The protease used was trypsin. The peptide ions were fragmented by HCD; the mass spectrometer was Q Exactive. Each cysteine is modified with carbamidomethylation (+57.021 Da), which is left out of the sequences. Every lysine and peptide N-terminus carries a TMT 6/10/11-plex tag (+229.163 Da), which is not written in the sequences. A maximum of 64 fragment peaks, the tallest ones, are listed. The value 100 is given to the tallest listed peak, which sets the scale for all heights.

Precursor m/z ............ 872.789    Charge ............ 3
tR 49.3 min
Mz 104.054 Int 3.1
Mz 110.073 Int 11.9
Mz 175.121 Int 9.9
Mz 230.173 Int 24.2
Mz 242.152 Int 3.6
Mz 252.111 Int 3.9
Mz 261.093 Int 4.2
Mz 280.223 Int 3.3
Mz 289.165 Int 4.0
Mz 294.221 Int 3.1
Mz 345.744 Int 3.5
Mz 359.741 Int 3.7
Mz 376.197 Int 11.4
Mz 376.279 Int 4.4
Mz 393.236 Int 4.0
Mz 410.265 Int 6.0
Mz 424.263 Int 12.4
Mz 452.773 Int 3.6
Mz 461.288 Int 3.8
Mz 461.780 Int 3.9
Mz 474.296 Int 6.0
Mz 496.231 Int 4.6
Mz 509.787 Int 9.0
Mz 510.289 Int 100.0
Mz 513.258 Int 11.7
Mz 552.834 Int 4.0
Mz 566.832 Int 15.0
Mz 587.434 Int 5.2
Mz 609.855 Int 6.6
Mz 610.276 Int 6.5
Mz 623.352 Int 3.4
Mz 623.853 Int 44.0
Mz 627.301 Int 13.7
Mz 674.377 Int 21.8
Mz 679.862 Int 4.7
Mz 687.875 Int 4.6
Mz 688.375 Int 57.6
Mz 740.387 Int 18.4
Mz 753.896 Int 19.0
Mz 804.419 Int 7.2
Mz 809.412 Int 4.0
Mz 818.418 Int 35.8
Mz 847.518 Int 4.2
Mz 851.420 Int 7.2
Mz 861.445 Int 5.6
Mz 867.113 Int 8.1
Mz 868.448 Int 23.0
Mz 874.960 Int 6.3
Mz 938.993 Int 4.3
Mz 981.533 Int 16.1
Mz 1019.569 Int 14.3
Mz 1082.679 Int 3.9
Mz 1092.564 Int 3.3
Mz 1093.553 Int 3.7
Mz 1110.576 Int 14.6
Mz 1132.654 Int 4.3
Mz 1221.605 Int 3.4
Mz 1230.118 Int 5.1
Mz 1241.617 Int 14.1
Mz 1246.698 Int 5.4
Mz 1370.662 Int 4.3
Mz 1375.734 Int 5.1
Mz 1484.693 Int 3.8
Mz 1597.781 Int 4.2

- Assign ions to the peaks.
  175.121 [y1], 289.165 [y2], 376.197 [y3], 513.258 [y4], 627.301 [y5], 740.387 [y6], 868.448 [y7], 981.533 [y8], 1110.576 [y9], 1241.617 [y10], 1370.662 [y11], 1484.693 [y12], 1597.781 [y13], 587.434 [b1], 294.221 [b1 2+], 359.741 [b2 2+], 847.518 [b3], 424.263 [b3 2+], 452.773 [b4 2+], 1019.569 [b5], 510.289 [b5 2+], 1132.654 [b6], 566.832 [b6 2+], 1246.698 [b7], 623.853 [b7 2+], 1375.734 [b8], 688.375 [b8 2+], 753.896 [b9 2+], 818.418 [b10 2+], 874.960 [b11 2+], 938.993 [b12 2+], 496.231 [y4-NH3], 610.276 [y5-NH3], 851.420 [y7-NH3], 1092.564 [y9-H2O], 1093.553 [y9-NH3], 679.862 [b8-NH3 2+], 809.412 [b10-H2O 2+], 867.113 [precursor-NH3 3+], 242.152 [IQ internal], 252.111 [NH internal], 261.093 [ME internal], 104.054 [imm M], 110.073 [imm H], 230.173 [whole tag]

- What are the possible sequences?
  KMEGDLNEMEIQLNHSNR - 0.99

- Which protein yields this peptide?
  Myosin-2 (Myh2, G3UW82, Mus musculus), residues 1624 to 1641; it is shared, with other genes numbering 1.

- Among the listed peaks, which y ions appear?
  y1, y2, y3, y4, y5, y6, y7, y8, y9, y10, y11, y12 and y13.

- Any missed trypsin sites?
  1 missed: after K1.